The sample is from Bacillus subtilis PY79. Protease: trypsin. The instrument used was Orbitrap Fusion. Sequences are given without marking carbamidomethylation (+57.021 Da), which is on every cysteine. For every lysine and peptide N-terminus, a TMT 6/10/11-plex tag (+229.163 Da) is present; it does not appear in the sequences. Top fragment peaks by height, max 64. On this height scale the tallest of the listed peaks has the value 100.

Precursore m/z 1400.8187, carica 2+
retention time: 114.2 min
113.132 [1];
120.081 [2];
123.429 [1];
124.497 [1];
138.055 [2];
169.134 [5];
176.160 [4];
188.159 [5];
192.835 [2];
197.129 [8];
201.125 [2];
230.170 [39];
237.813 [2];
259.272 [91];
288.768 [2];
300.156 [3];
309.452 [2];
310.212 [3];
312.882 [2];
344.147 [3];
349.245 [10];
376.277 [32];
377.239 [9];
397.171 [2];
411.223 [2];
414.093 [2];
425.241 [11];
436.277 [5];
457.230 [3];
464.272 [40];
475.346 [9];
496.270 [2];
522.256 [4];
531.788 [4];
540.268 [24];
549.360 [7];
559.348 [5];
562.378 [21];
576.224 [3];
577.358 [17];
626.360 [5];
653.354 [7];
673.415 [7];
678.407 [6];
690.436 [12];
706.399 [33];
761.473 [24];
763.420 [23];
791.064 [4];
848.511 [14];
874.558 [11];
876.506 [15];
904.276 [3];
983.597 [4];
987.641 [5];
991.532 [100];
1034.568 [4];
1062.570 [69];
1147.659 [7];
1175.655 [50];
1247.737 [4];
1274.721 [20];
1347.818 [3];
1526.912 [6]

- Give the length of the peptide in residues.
  22 residues long.

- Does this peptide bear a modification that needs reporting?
  No, there is none to report.

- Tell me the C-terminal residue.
  Lysine, i.e. K.

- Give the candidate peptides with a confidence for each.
  FSIEGLDALVPVLDDIIAQSVK 90%

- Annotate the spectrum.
  120.081 -> immonium F | 169.134 -> int. VP-CO | 197.129 -> int. VP | 201.125 -> int. SI | 230.170 -> tag ion | 300.156 -> int. IEG | 310.212 -> int. LVP | 344.147 -> int. LDD | 349.245 -> a1 | 376.277 -> y1 | 377.239 -> b1 | 425.241 -> int. PVLD | 436.277 -> a2 | 457.230 -> int. LDDI | 464.272 -> b2 | 475.346 -> y2 | 540.268 -> int. PVLDD | 549.360 -> a3 | 559.348 -> b3-H2O | 562.378 -> y3 | 577.358 -> b3 | 653.354 -> int. PVLDDI | 673.415 -> y4-NH3 | 678.407 -> a4 | 690.436 -> y4 | 706.399 -> b4 | 761.473 -> y5 | 763.420 -> b5 | 848.511 -> a6 | 874.558 -> y6 | 876.506 -> b6 | 987.641 -> y7 | 991.532 -> b7 | 1034.568 -> a8 | 1062.570 -> b8 | 1147.659 -> a9 | 1175.655 -> b9 | 1274.721 -> b10 | 1526.912 -> y12

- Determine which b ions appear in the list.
  b1, b2, b3, b4, b5, b6, b7, b8, b9 and b10.

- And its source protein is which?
  2-oxoglutarate dehydrogenase E1 component (odhA, P23129), residues 215 to 236.

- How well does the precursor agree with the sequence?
  By calculation the m/z is 1400.8092, which means an error of +6.7 ppm.

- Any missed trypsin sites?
  None present.